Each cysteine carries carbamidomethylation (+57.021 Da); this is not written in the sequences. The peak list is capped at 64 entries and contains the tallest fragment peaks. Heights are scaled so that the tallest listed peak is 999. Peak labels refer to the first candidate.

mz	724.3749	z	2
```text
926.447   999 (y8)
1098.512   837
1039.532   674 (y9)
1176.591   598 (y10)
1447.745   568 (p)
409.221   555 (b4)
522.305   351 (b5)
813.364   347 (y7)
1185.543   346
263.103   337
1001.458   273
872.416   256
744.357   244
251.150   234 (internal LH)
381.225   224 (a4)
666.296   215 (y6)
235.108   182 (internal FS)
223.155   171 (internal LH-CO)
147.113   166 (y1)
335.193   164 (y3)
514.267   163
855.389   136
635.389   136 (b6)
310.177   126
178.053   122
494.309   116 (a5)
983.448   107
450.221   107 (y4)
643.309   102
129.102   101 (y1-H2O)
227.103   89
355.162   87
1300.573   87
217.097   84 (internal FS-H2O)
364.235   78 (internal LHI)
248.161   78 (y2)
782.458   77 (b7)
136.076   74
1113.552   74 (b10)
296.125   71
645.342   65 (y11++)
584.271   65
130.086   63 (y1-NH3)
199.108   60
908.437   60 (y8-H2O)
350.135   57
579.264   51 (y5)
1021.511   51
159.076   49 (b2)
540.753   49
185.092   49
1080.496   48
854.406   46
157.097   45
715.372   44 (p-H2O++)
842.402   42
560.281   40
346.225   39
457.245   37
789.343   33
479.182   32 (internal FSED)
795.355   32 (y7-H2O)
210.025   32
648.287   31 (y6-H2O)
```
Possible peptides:
1) SALHILFSEDSTK: 99%
Modified residues: none
Mass error: -0.1 ppm
Matched intensity: 62%
Bond coverage: 11 of 12
Observed mass: 1446.735 Da
Residues the ladder does not order: S1-A2

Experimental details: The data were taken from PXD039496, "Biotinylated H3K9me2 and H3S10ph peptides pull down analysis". Organism(s): Mus musculus. Sample conditions: strain: EGFP-SSC cell line; material: spermatogonial stem cell lysate; treatment: H3K9me2 peptide bait; time: 48 h differentiation co-culture; extract: biotin-streptavidin peptide pull-down, on-bead digest. The sample was digested using trypsin. Data were collected on Orbitrap Fusion Lumos. Multiply charged fragments may be listed at their singly charged m/z, since the data were charge-deconvoluted.